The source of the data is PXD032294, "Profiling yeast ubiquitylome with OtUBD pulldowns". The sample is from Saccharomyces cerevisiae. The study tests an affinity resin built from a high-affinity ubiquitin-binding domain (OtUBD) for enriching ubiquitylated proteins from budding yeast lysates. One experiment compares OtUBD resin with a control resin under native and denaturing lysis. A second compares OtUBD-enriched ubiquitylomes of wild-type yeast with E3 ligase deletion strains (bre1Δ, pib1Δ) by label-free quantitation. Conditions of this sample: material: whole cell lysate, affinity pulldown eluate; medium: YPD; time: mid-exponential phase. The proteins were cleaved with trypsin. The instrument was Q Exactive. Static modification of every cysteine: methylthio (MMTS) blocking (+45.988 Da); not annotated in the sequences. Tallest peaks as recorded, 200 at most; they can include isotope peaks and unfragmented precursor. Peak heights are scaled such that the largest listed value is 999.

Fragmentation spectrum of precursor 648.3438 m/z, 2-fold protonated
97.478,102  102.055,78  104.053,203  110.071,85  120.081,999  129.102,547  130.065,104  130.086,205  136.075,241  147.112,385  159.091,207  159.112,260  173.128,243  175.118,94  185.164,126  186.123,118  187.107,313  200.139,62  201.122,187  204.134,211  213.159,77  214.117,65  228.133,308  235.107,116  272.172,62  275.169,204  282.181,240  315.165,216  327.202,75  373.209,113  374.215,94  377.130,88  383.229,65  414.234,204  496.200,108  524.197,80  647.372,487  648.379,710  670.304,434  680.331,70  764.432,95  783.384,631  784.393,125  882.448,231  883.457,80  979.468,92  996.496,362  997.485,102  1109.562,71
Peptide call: VSLNVLCNFIK, confident, 99%
PTMs: only the fixed ones
Chemical formula: C58H98N14O15S2
Monoisotopic mass: 1294.6778 Da
Protein match: Exportin-T (LOS1, P33418)
Position in protein: 958-968
Protein's organism: Saccharomyces cerevisiae
Measured neutral mass: 1294.673 Da
Residues the ladder does not order: V1-S2, C7-I10
Peak assignments: y1 +K 147.112, y5 670.304, y6 +L 783.384, y7 +V 882.448, y8 +N 996.496, b2 +VS 187.107, b4 +LN 414.234, y1-H2O 129.102, y1-NH3 130.086, y8-NH3 979.468, b3-H2O 282.181, a2 159.112, internal SL-CO 173.128, internal VL-CO 185.164, internal NV-CO 186.123, internal LN-CO 200.139, internal SL 201.122, internal VL 213.159, internal NV 214.117, internal LN 228.133, internal SLN 315.165, internal LNV 327.202, internal LCN 377.130, internal LCNF 524.197, imm F 120.081, y6 iso1 784.393, y7 iso1 883.457